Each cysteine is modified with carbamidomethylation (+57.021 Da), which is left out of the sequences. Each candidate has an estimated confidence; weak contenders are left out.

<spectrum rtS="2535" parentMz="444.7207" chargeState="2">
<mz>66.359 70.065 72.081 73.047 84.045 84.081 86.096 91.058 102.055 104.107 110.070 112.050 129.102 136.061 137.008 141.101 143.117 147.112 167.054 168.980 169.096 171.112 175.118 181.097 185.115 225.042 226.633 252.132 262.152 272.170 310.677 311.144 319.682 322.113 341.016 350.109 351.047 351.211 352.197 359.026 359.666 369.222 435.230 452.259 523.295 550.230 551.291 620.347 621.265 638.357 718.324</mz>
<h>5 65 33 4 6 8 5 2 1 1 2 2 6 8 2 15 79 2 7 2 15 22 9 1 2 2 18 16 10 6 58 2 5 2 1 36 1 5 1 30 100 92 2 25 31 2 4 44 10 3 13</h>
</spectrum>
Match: AVPAT(+79.97)PPR - 99%
Mods: phosphorylation on T5 | Calculated monoisotopic mass: 887.4266 Da | Error: +0.3 ppm | Backbone bonds with an ion: 5 of 7 | Residues the ladder does not order: A1-V2, P3-A4
Fragment annotation: 359.666 = y6++, 369.222 = y3, 143.117 = a2, 70.065 = P immonium, 310.677 = y6-H3PO4++, 620.347 = y6-H3PO4, 350.109 = internal PAT(+79.97), 72.081 = V immonium, 523.295 = y5-H3PO4, 452.259 = y4-H3PO4, 171.112 = b2, 226.633 = y4-H3PO4++, 169.096 = internal PA, 141.101 = internal PA-CO, 718.324 = y6, 262.152 = y5-H3PO4++, 175.118 = y1, 272.170 = y2, 351.211 = y3-H2O, 550.230 = y4, 352.197 = y3-NH3

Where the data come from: Organisms in this study: Macaca mulatta and Rattus norvegicus. The digest was prepared with trypsin. Tandem mass spectra were obtained on Q Exactive.